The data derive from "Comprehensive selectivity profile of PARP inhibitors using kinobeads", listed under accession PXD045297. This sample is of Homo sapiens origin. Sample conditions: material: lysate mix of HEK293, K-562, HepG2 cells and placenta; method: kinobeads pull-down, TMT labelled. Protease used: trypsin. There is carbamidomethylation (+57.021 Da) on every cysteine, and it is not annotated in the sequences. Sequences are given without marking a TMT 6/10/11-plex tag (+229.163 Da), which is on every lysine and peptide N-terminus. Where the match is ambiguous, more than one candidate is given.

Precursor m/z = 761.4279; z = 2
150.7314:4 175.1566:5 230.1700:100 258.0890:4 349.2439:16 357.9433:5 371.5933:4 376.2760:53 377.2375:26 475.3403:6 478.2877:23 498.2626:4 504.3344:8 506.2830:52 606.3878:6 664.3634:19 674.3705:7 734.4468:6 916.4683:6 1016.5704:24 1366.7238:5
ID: FEPANQMVK
Certainty: 0.99
Modifications: only the fixed ones
Bond coverage: 7 of 8
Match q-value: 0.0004
Precursor neutral mass: 1520.841 Da
Cleavage: one end was not made by the enzyme
Stretches of unproven order: P3-A4
What each peak is:
230.1700	cleaved tag
376.2760	y1
506.2830	b2
377.2375	b1
1016.5704	y7
478.2877	a2
349.2439	a1
674.3705	b4
606.3878	y3
734.4468	y4
475.3403	y2
916.4683	b6